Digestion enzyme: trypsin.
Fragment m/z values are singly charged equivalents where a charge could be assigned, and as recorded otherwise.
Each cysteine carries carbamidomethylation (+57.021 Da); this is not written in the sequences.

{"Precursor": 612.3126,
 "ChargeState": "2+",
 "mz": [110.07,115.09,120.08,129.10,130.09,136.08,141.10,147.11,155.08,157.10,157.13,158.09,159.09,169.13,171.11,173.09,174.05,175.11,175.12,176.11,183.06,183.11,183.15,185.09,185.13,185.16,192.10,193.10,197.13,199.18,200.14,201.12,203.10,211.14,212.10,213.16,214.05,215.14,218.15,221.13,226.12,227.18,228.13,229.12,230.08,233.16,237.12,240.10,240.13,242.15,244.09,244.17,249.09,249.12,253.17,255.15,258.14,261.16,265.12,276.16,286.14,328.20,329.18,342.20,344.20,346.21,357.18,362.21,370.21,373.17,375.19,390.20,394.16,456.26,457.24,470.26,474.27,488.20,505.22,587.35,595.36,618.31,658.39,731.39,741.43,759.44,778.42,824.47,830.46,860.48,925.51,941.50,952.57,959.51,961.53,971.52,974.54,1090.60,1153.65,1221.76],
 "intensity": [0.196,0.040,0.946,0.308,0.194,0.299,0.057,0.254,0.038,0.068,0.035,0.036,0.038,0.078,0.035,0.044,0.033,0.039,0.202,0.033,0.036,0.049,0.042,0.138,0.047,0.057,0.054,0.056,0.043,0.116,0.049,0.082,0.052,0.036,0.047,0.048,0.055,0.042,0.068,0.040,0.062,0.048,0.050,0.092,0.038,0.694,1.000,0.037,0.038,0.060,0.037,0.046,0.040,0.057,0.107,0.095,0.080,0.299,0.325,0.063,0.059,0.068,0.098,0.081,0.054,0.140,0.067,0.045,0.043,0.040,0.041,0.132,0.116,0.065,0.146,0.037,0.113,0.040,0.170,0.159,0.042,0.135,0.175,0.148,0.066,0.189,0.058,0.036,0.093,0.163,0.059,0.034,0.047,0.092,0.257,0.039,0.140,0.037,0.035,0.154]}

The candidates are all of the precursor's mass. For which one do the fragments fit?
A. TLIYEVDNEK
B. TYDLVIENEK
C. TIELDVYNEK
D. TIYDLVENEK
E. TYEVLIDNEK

TYEVLIDNEK, option E. Per candidate, the matched b and y ions number 5 for A, 6 for B, 4 for C, 6 for D and 10 for E.

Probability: 99%
Marked peaks:
237.12 → a(2)
265.12 → b(2)
129.10 → y(1)-H2O
136.08 → immonium Y
147.11 → y(1)
130.09 → y(1)-NH3
505.22 → y(4)
731.39 → y(6)
618.31 → y(5)
390.20 → y(3)
394.16 → b(3)
830.46 → y(7)
959.51 → y(8)
342.20 → internal-EVL
258.14 → y(2)-H2O
276.16 → y(2)
373.17 → y(3)-NH3
488.20 → y(4)-NH3
941.50 → y(8)-H2O